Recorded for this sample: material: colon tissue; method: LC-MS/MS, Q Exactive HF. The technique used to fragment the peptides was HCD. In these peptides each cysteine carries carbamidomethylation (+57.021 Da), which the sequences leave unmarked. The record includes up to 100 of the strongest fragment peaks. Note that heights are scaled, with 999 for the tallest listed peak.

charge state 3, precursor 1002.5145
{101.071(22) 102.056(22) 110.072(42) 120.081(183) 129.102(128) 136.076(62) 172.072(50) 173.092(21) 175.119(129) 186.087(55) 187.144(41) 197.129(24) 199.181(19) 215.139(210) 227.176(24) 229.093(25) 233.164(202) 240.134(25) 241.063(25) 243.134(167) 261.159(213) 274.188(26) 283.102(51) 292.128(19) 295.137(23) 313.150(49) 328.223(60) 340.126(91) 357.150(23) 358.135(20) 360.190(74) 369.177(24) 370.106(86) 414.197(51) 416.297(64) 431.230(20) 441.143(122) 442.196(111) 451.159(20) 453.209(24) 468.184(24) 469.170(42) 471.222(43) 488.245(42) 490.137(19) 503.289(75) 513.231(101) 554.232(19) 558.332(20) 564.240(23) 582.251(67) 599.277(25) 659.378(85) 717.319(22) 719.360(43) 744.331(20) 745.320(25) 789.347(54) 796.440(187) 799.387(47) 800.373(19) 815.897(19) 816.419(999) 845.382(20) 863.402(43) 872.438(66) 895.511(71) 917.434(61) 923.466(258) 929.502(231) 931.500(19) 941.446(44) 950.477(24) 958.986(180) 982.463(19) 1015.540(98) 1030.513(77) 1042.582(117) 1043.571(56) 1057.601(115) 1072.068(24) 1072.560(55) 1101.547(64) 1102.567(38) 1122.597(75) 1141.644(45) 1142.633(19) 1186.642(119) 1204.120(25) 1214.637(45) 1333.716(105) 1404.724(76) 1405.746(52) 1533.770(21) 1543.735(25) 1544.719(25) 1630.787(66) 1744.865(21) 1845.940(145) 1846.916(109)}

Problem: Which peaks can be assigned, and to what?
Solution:
175.12	y1 +R
503.29	y4 +TLN
719.36	y6 +SE
360.19	y6^2+
816.42	y7 +P
929.50	y8 +I
1057.60	y9 +K
1186.64	y10 +E
1333.72	y11 +F
1404.72	y12 +A
1533.77	y13 +E
1845.94	y16 +PTN
923.47	y16^2+
958.99	y17^2+ +A
1015.54	y18^2+ +L
1072.07	y19^2+ +L
1122.60	y20^2+ +T
1204.12	y21^2+ +Y
243.13	b2 +LE
414.20	b4 +GN
471.22	b5 +G
599.28	b6 +Q
863.40	b8 +YT
799.39	y7-NH3
1630.79	y14-NH3
815.90	y14-NH3^2+
950.48	y17-NH3^2+
453.21	b5-H2O
582.25	b6-NH3
744.33	b7-H2O
745.32	b7-NH3
845.38	b8-H2O
1030.51	b19-NH3^2+
215.14	a2
172.07	internal GN
186.09	internal GQ
199.18	internal LL-CO
227.18	internal LL
229.09	internal GNG
292.13	internal QY
313.15	internal PTN
328.22	internal TLL
357.15	internal GNGQ
358.14	internal EGNG
442.20	internal PTNE
513.23	internal PTNEA
101.07	immonium Q
102.06	immonium E
120.08	immonium F
136.08	immonium Y
1072.56	y19^2+ iso1

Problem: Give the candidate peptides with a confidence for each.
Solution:
  LEGNGQYTLLAPTNEAFEKIPSETLNR 99%
Likely co-fragmented peptide: FLLSGDDDVFVHTANVVR, charge 2, m/z 1002.52; its peaks: b2 261.16, y2 274.19, y5 558.33, y6 659.38, y7 796.44, y8 895.51, y9 1042.58, y10 1141.64